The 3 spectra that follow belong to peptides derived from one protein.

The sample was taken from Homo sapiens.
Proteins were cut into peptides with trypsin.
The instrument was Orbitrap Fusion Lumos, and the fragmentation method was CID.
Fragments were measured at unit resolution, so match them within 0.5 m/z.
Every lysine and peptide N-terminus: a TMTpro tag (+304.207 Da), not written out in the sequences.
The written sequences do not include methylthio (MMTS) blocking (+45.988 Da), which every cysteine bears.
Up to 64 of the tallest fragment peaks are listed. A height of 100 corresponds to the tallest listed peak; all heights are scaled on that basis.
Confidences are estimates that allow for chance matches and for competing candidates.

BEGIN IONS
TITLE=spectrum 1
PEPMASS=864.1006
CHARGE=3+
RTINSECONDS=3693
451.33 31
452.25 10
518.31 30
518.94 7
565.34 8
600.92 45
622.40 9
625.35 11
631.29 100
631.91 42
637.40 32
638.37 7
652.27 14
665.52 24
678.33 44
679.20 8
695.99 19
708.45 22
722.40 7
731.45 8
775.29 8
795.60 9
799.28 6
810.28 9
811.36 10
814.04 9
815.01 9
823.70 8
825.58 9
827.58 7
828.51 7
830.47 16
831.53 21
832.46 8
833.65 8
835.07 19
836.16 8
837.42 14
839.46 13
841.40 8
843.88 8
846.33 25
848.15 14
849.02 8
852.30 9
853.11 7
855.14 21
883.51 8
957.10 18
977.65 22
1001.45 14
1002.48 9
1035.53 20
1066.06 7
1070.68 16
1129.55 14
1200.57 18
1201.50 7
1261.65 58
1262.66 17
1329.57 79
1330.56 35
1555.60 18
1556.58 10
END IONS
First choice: EDEPPEQAEPEPTEAWK
ID confidence: high, 99%
Next best: nothing close
Annotation: 451.33 y1; 452.25 y1 isotope; 518.31 y6++; 600.92 b8++; 622.40 y8-H2O++; 631.29 y8++; 637.40 y2; 638.37 y2 isotope; 665.52 b9++; 678.33 b3; 679.20 b3 isotope; 695.99 y9++; 708.45 y3; 722.40 y10-H2O++; 731.45 y10++; 775.29 b4; 795.60 y11++; 837.42 y4; 957.10 y14++; 977.65 b15++; 1001.45 b6; 1002.48 b6 isotope; 1035.53 y6; 1070.68 b16++; 1129.55 b7; 1200.57 b8; 1201.50 b8 isotope; 1261.65 y8; 1262.66 y8 isotope; 1329.57 b9; 1330.56 b9 isotope; 1555.60 b11; 1556.58 b11 isotope

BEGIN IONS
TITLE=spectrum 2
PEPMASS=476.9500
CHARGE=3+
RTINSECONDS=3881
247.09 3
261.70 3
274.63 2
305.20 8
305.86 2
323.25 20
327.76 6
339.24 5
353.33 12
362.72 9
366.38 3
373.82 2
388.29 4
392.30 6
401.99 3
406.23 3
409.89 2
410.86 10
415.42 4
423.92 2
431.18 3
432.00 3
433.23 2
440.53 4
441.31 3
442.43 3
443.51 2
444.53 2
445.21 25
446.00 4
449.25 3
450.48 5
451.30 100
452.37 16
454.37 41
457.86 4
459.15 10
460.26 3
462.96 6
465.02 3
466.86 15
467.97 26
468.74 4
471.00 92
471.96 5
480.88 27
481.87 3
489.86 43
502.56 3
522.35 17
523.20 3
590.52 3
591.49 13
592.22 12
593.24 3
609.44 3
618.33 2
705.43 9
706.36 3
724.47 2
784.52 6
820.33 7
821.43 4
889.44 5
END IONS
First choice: TWLDSAK
ID confidence: high, 99%
Next best: nothing close
Annotation: 305.20 y3++; 353.33 b3++; 362.72 y4++; 406.23 b1; 410.86 b4++; 445.21 b5-H2O++; 451.30 y1; 452.37 y1 isotope; 454.37 b5++; 471.00 prec-H2O+++; 480.88 b6-H2O++; 489.86 b6++; 522.35 y2; 523.20 y2 isotope; 609.44 y3; 705.43 b3; 724.47 y4; 889.44 b5-H2O

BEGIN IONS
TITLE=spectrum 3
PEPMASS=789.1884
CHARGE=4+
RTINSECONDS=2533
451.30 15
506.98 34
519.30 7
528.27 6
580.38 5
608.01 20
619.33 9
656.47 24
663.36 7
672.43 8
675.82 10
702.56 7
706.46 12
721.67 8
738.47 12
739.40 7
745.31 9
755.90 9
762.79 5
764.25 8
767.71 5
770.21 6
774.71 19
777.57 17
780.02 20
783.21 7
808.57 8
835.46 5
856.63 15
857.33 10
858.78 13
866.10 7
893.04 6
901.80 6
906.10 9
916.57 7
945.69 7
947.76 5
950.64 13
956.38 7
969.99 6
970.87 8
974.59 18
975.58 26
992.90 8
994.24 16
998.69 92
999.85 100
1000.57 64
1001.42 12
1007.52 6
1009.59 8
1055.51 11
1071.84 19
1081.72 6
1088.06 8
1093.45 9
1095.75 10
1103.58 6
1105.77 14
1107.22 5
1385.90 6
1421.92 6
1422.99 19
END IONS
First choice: SQVSEEEGKEVESDKEK
ID confidence: high, 99%
Next best: nothing close
Annotation: 451.30 y1; 506.98 y3++; 580.38 y2; 608.01 y5++; 619.33 b3; 672.43 y6++; 706.46 b4; 777.57 y8-H2O++; 835.46 b5; 856.63 b10++; 906.10 b11++; 1071.84 b14++; 1093.45 b7; 1095.75 y11++

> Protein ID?
Protein 4.1 (EPB41, P11171).

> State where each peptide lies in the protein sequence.
SQVSEEEGKEVESDKEK (92-108), TWLDSAK (263-269), EDEPPEQAEPEPTEAWK (599-615).

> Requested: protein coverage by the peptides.
Together they cover 41 out of 864 residues (5%).